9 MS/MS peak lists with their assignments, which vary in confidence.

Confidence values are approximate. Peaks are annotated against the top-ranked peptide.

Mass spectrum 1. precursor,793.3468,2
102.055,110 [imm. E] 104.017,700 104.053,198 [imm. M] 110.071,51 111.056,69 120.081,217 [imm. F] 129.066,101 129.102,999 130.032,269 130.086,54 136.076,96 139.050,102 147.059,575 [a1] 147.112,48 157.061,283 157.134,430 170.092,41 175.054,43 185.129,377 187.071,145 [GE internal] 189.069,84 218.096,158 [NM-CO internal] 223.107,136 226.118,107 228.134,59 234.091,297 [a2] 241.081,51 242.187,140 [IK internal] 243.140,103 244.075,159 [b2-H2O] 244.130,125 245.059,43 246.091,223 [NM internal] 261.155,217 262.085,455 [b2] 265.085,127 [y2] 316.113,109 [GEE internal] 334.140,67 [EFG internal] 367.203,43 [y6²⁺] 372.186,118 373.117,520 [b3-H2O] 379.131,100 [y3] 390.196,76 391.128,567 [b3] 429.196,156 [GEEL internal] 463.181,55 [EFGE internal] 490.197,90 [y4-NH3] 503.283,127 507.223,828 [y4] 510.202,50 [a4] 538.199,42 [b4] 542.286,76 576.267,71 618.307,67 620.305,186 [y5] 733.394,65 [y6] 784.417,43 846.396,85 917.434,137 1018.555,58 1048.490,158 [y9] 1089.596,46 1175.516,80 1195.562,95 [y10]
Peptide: C[+71.0371]SEFGEELIKNMD
Chance of being right: 90%
Protein's organism: Bacillus subtilis
Observed mass: 1584.679 Da

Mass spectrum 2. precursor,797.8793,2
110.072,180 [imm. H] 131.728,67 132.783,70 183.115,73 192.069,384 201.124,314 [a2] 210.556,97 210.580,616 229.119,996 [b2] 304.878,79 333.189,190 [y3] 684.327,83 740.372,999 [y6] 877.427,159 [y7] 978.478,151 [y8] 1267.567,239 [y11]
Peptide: VEVSSDTHPFYTGR
Chance of being right: 90%
PTMs: none
Chemical formula: C70H103N19O24
Intensity explained: 69%
Bonds covered: 6 of 13
Protein's organism: Bacillus subtilis
Observed mass: 1593.744 Da

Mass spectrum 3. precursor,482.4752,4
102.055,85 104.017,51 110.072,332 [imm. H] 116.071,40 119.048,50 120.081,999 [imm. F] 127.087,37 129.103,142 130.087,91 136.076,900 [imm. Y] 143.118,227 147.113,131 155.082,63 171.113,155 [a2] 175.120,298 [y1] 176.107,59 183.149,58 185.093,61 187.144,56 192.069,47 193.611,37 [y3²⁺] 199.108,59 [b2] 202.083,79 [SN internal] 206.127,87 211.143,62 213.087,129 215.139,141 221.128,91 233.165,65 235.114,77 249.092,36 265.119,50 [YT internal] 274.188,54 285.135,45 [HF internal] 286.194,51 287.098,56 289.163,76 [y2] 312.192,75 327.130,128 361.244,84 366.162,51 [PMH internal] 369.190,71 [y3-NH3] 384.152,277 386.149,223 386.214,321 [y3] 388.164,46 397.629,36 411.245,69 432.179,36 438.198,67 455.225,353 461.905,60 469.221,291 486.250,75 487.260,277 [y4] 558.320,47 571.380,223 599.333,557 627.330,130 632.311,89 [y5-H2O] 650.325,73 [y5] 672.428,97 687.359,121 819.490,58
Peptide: TPMHFFDSSNLYTPNR
Chance of being right: 90%
PTMs: none
Chemical formula: C86H123N23O26S
Intensity explained: 43%
Bonds covered: 6 of 15
Protein's organism: Bacillus subtilis
Observed mass: 1925.872 Da

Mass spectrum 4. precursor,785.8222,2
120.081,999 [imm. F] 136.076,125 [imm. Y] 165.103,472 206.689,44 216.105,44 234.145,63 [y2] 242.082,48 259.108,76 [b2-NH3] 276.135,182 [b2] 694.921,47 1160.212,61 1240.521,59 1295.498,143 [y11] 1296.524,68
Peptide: FQGSYSDYMEESK
Chance of being right: 60%
Other candidates: something else (40%)
Observed mass: 1569.630 Da

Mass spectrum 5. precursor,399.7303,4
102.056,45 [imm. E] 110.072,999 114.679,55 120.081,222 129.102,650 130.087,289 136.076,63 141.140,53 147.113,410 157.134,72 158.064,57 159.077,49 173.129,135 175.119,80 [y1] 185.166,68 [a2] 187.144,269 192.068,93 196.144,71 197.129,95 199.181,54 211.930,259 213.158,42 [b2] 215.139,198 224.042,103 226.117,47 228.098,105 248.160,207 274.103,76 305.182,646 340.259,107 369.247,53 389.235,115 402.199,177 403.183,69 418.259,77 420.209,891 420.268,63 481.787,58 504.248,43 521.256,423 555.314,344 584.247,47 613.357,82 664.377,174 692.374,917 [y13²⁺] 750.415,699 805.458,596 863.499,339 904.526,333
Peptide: VIEVAPSVSLSPELR
Chance of being right: 35%
Other candidates: something else (65%)
Observed mass: 1594.892 Da

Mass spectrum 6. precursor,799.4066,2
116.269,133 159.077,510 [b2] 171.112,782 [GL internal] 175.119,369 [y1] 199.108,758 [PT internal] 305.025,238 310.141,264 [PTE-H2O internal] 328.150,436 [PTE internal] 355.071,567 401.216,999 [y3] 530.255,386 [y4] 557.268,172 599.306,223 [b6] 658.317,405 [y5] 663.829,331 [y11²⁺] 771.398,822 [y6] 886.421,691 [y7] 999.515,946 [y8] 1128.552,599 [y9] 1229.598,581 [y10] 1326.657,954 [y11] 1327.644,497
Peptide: TGLPTELDLQEPER
Chance of being right: 99%
PTMs: none
Chemical formula: C68H112N18O26
Intensity explained: 86%
Bonds covered: 11 of 13
Protein's organism: Bacillus subtilis
Observed mass: 1596.799 Da

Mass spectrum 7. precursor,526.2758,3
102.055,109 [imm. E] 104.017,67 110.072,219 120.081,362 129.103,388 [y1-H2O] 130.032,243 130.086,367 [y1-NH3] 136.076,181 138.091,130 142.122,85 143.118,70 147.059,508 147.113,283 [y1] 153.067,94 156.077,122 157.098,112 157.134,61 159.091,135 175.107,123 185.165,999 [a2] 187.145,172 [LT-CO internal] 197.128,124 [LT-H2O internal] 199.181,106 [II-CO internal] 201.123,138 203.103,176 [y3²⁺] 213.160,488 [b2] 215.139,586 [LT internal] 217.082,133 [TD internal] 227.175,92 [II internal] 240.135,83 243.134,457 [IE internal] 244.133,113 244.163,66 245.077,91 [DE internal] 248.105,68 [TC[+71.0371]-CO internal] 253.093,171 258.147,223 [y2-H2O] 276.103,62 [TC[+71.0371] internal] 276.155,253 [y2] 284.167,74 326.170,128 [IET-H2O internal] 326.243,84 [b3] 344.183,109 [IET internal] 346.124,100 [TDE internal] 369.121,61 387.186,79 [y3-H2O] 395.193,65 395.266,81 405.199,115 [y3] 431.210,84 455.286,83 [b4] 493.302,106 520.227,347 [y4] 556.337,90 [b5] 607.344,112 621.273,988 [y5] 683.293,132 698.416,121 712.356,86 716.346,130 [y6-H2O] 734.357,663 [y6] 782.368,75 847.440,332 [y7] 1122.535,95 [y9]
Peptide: VIIETC[+71.0371]LLTDEEK
Chance of being right: 90%
Protein's organism: Bacillus subtilis
Observed mass: 1575.806 Da

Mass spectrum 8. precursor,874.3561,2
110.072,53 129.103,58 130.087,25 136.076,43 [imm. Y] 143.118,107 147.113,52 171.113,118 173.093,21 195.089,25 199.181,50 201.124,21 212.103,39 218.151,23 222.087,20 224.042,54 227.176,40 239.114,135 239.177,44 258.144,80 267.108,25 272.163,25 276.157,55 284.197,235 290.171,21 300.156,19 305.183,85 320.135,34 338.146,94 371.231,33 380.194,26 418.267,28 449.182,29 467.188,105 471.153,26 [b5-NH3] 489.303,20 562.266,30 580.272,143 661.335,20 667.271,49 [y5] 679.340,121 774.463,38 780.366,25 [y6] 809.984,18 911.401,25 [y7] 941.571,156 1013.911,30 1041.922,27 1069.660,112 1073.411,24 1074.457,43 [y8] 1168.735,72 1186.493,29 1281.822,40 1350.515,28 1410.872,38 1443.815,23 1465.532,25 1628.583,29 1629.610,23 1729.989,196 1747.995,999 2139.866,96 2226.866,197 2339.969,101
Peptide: SGNDNWYMLSM[Oxidation]EER
Chance of being right: 90%
PTMs: oxidation on M11
Chemical formula: C72H106N20O27S2
Intensity explained: 5%
Bonds covered: 4 of 13
Protein's organism: Bacillus subtilis
Observed mass: 1746.698 Da

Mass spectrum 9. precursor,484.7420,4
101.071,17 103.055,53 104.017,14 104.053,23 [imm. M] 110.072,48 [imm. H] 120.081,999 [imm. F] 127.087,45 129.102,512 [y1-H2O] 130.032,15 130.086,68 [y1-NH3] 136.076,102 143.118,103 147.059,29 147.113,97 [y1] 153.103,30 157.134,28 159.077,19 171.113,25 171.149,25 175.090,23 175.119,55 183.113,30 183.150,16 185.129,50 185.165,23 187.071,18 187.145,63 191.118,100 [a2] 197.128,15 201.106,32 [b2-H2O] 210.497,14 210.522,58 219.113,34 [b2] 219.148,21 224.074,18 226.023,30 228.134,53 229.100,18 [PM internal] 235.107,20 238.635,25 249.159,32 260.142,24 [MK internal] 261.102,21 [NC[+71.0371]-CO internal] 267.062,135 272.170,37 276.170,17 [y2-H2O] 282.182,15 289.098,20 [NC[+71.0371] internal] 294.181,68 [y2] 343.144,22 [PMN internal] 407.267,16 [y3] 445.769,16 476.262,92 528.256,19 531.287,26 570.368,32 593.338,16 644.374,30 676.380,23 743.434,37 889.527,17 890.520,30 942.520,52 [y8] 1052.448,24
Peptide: FAMKPMNC[+71.0371]PGHMLIFK
Chance of being right: 90%
Protein's organism: Bacillus subtilis
Observed mass: 1934.939 Da

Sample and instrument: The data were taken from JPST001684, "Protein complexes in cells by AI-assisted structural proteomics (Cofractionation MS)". Taxon: Bacillus subtilis subsp. subtilis str. 168. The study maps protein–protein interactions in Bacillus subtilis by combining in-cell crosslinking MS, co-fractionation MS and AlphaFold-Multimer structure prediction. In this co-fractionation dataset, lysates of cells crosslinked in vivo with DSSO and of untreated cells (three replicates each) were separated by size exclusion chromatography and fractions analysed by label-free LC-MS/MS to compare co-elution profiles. Enzyme used for proteolysis: trypsin. Spectrometer: Q Exactive.